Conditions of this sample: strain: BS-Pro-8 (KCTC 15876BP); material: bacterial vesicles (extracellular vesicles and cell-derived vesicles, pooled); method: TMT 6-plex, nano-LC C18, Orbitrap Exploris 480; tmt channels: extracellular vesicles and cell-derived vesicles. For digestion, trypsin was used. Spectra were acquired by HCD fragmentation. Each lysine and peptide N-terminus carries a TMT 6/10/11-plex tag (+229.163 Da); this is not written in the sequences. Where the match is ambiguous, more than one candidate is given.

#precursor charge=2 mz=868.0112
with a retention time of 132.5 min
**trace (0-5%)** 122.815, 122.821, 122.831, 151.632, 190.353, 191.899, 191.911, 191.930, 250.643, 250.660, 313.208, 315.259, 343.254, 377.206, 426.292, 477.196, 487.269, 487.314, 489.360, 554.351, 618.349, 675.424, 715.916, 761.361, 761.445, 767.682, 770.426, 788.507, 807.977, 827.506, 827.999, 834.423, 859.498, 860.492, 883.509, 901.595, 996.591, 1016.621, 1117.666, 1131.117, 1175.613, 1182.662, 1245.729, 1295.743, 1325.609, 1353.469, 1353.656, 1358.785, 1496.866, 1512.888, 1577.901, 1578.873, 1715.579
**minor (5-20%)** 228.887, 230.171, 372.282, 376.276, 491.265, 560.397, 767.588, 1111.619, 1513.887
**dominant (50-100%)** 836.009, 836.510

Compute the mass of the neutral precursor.
The calculation (m/z − 1.00728) × 2 returns 1734.008 Da.

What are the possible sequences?
M(+15.99)IQTDIIN(+0.98)AIK 99%

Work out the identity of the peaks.
230.17 whole tag
376.28 y1
377.21 b1
426.29 b2-CH4SO
489.36 y2
554.35 b3-CH4SO
560.40 y3
618.35 b3
675.42 y4
770.43 b5-CH4SO
788.51 y5
834.42 b5
836.01 p-CH4SO²⁺
836.51 p-CH4SO²⁺ M+1
859.50 p-NH3²⁺
883.51 b6-CH4SO
901.60 y6
996.59 b7-CH4SO
1016.62 y7
1111.62 b8-CH4SO
1117.67 y8
1175.61 b8
1182.66 b9-CH4SO
1245.73 y9
1295.74 b10-CH4SO

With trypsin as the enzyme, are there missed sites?
Missed cleavages: none.